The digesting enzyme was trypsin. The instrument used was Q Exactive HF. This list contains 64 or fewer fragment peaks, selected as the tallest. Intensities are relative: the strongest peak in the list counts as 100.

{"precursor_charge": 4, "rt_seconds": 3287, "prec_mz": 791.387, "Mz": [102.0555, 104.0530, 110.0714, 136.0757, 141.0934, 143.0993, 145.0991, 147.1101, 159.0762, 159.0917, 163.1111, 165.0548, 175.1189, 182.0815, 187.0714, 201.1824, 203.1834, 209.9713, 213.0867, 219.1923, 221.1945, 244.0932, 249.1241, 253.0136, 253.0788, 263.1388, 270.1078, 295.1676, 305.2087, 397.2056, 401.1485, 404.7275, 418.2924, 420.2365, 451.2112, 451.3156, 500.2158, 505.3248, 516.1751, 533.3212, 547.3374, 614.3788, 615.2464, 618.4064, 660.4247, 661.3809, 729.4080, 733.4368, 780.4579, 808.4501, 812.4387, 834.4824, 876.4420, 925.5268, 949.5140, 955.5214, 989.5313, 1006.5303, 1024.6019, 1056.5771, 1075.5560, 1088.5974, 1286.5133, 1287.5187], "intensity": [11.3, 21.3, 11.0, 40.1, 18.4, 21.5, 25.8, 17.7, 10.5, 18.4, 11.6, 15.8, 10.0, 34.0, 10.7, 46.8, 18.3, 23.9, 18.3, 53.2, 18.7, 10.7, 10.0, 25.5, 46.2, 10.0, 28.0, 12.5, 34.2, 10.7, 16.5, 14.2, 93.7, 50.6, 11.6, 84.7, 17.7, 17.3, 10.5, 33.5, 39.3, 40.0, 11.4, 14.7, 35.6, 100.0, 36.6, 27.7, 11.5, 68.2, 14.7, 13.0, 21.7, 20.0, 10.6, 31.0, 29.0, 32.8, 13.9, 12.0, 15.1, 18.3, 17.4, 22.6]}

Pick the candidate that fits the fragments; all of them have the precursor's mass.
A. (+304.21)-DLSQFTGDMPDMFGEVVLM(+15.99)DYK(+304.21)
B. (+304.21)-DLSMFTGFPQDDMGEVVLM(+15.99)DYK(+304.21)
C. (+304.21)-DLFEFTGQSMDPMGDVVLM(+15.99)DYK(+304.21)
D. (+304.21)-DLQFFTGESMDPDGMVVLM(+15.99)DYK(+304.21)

It's D: (+304.21)-DLQFFTGESMDPDGMVVLM(+15.99)DYK(+304.21).

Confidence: 0.99
Assigned peaks:
- y1, 451.3156
- y2, 614.3788
- y3, 729.4080
- y4, 876.4420
- y5, 989.5313
- y6, 1088.5974
- b1, 420.2365
- b2, 533.3212
- b3, 661.3809
- b4, 808.4501
- b5, 955.5214
- b6, 1056.5771
- y4-CH4SO, 812.4387
- y5-CH4SO, 925.5268
- y6-CH4SO, 1024.6019
- a2, 505.3248
- a4, 780.4579
- int PDG, 270.1078
- int PDGM, 401.1485
- int PDGMV, 500.2158
- immonium E, 102.0555
- immonium M, 104.0530
- immonium Y, 136.0757